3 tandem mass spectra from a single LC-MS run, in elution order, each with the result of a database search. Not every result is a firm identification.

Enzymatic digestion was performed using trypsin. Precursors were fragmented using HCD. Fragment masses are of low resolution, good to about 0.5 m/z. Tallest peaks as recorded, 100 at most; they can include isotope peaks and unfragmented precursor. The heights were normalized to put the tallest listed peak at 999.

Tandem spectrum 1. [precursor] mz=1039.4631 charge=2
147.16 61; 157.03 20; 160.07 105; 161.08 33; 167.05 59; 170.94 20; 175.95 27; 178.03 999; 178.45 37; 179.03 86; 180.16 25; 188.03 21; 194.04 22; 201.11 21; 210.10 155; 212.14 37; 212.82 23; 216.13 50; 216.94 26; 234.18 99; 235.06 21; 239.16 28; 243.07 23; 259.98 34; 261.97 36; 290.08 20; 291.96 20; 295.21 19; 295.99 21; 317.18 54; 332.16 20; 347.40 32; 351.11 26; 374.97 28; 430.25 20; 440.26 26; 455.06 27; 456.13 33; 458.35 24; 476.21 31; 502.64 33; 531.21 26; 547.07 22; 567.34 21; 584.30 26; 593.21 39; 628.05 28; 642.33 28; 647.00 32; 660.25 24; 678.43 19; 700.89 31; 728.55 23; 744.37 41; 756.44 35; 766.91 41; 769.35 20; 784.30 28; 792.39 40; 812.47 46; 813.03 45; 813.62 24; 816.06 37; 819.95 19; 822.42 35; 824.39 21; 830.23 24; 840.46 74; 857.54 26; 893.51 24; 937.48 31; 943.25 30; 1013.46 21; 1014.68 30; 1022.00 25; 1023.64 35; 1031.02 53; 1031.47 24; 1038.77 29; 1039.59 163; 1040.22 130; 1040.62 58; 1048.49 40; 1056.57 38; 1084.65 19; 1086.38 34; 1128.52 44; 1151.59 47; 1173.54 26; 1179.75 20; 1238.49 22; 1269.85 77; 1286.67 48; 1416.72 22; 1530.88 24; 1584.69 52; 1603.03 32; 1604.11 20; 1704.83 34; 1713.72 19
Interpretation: TSQLTDH[Carbamidomethyl]SEETNSDELSK
Chance of being right: 0.65
Alternative assignments: TSQLTD[Carbamidomethyl]HSEETNSDELSK (confidence 0.05)
Localization is not certain.
Annotation (best match):
147.16  y1
234.18  y2
347.40  y3
476.21  y4
678.43  y6
792.39  y7
893.51  y8
1151.59  y10
1238.49  y11
317.18  b3
430.25  b4
840.46  b7
1056.57  b9
1286.67  b11
216.13  y2-H2O
458.35  y4-H2O
822.42  b7-H2O
1584.69  b14-H2O
1713.72  b15-H2O
812.47  a7

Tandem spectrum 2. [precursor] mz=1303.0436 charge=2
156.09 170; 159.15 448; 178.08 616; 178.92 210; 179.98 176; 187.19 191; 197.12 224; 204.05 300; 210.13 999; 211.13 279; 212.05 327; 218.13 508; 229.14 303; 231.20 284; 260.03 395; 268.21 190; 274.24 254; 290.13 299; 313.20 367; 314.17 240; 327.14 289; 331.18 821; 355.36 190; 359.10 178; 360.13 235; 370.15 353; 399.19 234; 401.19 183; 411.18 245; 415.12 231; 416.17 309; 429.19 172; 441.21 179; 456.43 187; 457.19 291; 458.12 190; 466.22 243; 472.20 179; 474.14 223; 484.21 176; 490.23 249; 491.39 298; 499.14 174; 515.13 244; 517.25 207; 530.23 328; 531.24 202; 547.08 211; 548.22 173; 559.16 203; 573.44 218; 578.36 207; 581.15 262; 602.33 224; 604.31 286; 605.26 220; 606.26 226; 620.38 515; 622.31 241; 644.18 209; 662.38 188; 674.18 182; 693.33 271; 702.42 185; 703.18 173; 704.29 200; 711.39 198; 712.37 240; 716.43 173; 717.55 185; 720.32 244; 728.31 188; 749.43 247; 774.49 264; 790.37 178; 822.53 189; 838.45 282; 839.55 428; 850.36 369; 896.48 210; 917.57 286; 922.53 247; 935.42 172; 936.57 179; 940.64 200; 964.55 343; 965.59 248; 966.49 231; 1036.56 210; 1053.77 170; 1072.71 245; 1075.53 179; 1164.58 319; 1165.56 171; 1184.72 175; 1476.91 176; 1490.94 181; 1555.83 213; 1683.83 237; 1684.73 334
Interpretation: WSGFSDGAIEC[Carbamidomethyl]ETAEN[Deamidated]TEEC[Carbamidomethyl]IAK
Chance of being right: 0.45
Alternative assignments: WSGFSDGAIEC[Carbamidomethyl]ETAENTEEC[Carbamidomethyl]IAK selected as M+1 (confidence 0.25)
Either deamidation, or the instrument picked a heavier isotope.
Annotation (best match):
218.13  y2
491.39  y4
620.38  y5
749.43  y6
850.36  y7
1165.56  y10
1684.73  y14
274.24  b2
602.33  y5-H2O
662.38  b6-H2O
790.37  b8-H2O
313.20  b3-H2O or y3-H2O
331.18  b3 or y3

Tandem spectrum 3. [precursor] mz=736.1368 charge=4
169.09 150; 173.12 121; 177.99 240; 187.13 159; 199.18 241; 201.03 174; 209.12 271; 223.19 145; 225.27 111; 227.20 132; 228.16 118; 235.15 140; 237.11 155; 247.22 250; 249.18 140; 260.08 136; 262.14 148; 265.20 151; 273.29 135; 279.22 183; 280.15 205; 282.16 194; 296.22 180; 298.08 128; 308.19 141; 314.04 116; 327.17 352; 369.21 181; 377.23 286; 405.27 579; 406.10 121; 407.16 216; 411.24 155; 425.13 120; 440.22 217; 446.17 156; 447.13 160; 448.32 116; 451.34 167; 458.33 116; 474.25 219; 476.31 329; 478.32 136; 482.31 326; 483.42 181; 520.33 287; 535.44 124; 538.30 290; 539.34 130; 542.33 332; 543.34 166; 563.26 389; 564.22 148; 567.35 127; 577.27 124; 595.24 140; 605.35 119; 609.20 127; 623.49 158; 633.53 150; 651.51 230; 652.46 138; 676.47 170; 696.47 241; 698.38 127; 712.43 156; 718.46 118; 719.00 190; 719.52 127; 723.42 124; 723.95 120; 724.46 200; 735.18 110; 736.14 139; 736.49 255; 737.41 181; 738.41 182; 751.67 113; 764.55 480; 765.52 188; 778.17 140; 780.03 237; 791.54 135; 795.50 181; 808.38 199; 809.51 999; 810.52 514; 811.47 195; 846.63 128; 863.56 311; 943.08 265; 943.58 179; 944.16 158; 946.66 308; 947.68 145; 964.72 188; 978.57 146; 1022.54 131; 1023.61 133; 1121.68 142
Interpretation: LLSHSLLVTLAC[Carbamidomethyl]HLPNDFTPAVHASLD
Chance of being right: 0.99
Alternative assignments: -
Intensity explained: 32%; Cleavages seen: 15 of 26; Peptide ends: one end was not made by the enzyme; Residues whose order the peaks leave open: S3-H4, L10-H13, P15-D17, F18-T19, A21-V22, A24-S25, L26-D27
Annotation:
247.22  y2
405.27  y4
542.33  y5
712.43  y7
809.51  y8
227.20  b2
451.34  b4
538.30  b5
651.51  b6
764.55  b7
863.56  b8
964.72  b9
723.42  b13^2+
780.03  b14^2+
943.08  b17^2+
296.22  b3-H2O
946.66  b9-H2O
406.10  y4 isotope
539.34  b5 isotope
765.52  b7 isotope
810.52  y8 isotope
947.68  b9-H2O isotope